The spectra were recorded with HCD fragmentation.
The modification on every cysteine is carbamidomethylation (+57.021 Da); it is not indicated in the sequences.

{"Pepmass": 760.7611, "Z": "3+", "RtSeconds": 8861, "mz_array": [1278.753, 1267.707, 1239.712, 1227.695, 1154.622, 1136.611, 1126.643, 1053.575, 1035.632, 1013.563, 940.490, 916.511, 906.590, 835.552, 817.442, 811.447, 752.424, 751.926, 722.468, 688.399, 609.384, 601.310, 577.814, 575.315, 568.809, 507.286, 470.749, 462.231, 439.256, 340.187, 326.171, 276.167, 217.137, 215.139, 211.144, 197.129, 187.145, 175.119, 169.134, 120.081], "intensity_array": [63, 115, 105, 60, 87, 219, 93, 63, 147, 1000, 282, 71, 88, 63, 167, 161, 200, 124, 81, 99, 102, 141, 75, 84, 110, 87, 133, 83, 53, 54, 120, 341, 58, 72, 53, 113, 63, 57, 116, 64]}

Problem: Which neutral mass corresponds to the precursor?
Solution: The neutral mass is 2279.261 Da, from (m/z − 1.00728) × 3.

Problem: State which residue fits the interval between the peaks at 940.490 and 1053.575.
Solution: Measured gap 113.085 versus residue mass 113.084: a match to leucine or isoleucine (L/I).

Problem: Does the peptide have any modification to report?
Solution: No reportable modification.

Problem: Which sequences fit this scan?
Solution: FRAPEPLELTLPVELLADTR (0.99)

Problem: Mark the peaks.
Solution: 120.081 imm. F | 169.134 int(PV-CO) | 175.119 y1 | 187.145 int(LT-CO) | 197.129 int(PV) | 211.144 int(PL) | 215.139 int(LT) | 276.167 y2 | 326.171 int(PVE) | 340.187 int(EPL) | 439.256 int(LPVE) | 462.231 y4 | 470.749 b8 2+ | 507.286 y9 2+ | 568.809 b10-H2O 2+ | 575.315 y5 | 577.814 b10 2+ | 601.310 b5 | 688.399 y6 | 811.447 b7 | 817.442 y7 | 916.511 y8 | 940.490 b8 | 1013.563 y9 | 1053.575 b9 | 1126.643 y10 | 1136.611 b10-H2O | 1154.622 b10 | 1227.695 y11 | 1239.712 a11 | 1267.707 b11

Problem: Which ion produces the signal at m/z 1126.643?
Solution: Ion y10 is the peak at m/z 1126.643: the last 10 residues (LPVELLADTR), charge 1+.